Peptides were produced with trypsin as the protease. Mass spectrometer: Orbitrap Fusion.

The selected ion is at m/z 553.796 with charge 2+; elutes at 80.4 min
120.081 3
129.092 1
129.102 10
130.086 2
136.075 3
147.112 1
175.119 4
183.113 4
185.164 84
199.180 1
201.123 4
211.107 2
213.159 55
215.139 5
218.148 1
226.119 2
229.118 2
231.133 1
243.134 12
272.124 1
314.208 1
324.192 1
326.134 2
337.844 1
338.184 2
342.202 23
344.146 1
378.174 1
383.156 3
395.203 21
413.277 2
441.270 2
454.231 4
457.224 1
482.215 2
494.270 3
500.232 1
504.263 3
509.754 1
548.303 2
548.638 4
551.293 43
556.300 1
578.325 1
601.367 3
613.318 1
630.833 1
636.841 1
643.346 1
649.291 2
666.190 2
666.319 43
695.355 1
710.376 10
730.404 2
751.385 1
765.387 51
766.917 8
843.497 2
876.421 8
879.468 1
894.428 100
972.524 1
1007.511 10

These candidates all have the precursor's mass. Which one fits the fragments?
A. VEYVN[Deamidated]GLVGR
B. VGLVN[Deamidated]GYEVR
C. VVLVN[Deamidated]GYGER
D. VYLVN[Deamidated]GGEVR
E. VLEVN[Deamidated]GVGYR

E, VLEVN[Deamidated]GVGYR.

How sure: 99%
Marked peaks: 136.075 (imm(Y)), 175.119 (y1), 185.164 (a2), 201.123 (internal EV-28), 211.107 (internal EV-18), 213.159 (b2), 215.139 (internal LE-28), 229.118 (internal EV), 243.134 (internal LE), 272.124 (internal VN[Deamidated]G), 314.208 (a3), 324.192 (b3-18), 326.134 (internal EVN[Deamidated]-18), 338.184 (y2), 342.202 (b3), 344.146 (internal EVN[Deamidated]), 378.174 (y3-17), 395.203 (y3), 413.277 (a4), 441.270 (b4), 494.270 (y4), 504.263 (y9^2), 551.293 (y5), 556.300 (b5), 613.318 (b6), 649.291 (y6-17), 666.319 (y6), 695.355 (b7-17), 765.387 (y7), 876.421 (y8-18), 894.428 (y8), 1007.511 (y9)